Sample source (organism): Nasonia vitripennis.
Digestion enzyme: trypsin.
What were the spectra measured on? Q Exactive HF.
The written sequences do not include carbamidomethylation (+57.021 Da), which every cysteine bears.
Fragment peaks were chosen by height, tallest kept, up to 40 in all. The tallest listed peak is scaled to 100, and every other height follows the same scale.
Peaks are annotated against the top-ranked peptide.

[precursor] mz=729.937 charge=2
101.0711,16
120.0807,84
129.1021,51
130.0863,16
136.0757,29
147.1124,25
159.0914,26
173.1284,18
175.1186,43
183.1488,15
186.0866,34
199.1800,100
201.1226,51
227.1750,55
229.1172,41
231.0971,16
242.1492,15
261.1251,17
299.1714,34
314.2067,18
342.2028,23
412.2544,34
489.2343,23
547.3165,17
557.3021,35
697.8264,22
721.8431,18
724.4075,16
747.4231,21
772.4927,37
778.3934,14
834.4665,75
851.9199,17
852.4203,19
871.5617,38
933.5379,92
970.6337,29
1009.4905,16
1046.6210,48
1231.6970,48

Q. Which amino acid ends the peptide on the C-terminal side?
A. Lysine, symbol K.

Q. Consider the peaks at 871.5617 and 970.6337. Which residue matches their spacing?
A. The peaks are 99.0720 apart, matching valine (V) with residue mass 99.0684.

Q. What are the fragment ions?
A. y1 +K (147.1124), y7 (772.4927), y8 +V (871.5617), y9 +V (970.6337), b2 +DL (229.1172), b3 +L (342.2028), b4 +M(ox) (489.2343), y1-H2O (129.1021), y1-NH3 (130.0863), a2 (201.1226), a3 (314.2067), imm Q (101.0711)

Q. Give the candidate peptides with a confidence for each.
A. DLLM(ox)VVALSQLIK
Match confidence: 90%
Could also be: none found
Probably mixed in: LIGQIVSSITASLR (2+, m/z 729.44): y1 (175.1186), b2 (227.1750), b4 (412.2544), y5 (547.3165), y8 (834.4665), y9 (933.5379), y10 (1046.6210), y12 (1231.6970)